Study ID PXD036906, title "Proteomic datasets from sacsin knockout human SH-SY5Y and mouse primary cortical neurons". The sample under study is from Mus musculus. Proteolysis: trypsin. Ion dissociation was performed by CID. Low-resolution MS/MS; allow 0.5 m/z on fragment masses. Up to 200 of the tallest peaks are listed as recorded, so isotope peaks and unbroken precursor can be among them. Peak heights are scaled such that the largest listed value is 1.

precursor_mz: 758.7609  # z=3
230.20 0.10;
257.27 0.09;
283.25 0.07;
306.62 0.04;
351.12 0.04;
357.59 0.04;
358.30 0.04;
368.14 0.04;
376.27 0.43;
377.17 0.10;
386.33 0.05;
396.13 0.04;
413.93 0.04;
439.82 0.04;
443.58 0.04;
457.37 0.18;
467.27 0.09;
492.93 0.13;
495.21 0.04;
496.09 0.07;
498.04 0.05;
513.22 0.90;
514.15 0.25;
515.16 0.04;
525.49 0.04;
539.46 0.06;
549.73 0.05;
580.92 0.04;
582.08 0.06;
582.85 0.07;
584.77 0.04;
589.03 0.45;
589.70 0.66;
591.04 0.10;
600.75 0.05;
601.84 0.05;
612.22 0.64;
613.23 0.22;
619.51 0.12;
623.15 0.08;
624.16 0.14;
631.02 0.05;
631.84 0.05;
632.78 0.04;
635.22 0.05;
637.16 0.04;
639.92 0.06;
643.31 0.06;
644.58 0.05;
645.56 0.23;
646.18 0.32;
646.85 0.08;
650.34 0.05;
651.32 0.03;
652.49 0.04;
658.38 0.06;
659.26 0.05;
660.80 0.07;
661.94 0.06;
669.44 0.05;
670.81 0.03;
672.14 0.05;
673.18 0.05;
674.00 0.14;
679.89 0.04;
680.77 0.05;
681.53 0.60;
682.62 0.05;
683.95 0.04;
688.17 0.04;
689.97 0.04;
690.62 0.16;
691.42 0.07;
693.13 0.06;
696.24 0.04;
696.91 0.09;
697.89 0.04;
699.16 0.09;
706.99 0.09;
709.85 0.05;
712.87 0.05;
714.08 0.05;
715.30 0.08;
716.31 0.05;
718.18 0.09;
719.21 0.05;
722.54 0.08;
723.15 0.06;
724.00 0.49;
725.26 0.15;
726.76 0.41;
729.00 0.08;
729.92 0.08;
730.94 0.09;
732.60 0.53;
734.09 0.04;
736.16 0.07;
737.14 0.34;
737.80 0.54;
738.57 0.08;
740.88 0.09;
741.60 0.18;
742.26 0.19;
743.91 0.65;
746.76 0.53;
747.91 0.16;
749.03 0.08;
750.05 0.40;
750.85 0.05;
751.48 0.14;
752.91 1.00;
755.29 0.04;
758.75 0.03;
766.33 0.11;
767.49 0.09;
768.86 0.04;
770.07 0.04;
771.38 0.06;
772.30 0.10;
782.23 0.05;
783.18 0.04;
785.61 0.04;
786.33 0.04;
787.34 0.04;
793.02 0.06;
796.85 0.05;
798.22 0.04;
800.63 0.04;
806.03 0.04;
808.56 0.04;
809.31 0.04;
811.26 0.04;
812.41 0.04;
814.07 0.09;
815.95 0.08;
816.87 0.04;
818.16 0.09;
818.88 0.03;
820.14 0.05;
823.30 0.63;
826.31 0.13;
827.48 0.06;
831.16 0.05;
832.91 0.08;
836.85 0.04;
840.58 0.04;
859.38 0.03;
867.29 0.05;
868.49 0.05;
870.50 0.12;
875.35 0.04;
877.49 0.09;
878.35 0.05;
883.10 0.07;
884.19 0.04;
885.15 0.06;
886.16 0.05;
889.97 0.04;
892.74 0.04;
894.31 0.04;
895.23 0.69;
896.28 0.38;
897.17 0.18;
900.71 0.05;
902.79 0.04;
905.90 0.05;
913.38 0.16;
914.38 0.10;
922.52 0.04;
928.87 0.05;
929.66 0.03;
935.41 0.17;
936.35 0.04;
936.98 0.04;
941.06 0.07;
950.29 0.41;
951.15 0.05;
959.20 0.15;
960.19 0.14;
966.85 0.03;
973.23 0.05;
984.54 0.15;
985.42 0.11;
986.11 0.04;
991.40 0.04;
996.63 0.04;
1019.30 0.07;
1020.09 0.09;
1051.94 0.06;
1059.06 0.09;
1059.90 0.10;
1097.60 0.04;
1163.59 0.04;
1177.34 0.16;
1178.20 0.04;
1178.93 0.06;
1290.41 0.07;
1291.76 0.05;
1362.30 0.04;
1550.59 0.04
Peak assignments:
m/z 376.27: y1 +K[TMT6plex]
m/z 513.22: y2 +H
m/z 257.27: y2++
m/z 612.22: y3 +V
m/z 826.31: y5 +TL
m/z 913.38: y6 +S
m/z 457.37: y6++
m/z 984.54: y7 +A
m/z 492.93: y7++
m/z 1097.60: y8 +I
m/z 690.62: y11++ +PNA
m/z 772.30: y12++ +Y
m/z 895.23: b5
m/z 1177.34: b8 +PNA
m/z 589.70: b8++
m/z 646.18: b9++ +I
m/z 681.53: b10++ +A
m/z 950.29: b15++
m/z 877.49: b5-H2O
m/z 766.33: b12-H2O++
m/z 725.26: y4 or b11++
m/z 752.91: prec-H2O+++
m/z 377.17: y1 isotope
m/z 514.15: y2 isotope
m/z 613.23: y3 isotope
m/z 827.48: y5 isotope
m/z 896.28: b5 isotope
m/z 914.38: y6 isotope
m/z 985.42: y7 isotope
m/z 1178.20: b8 isotope
Peptide candidates:
- [TMT6plex]-TC[Carbamidomethyl]QLYPNAIASTLVHK[TMT6plex] | firm
Theoretical neutral mass: 2273.2608 Da
Precursor error: +0.0 ppm
Matched intensity: 37%
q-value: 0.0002
Protein's organism: Mus musculus
Neutral mass: 2273.261 Da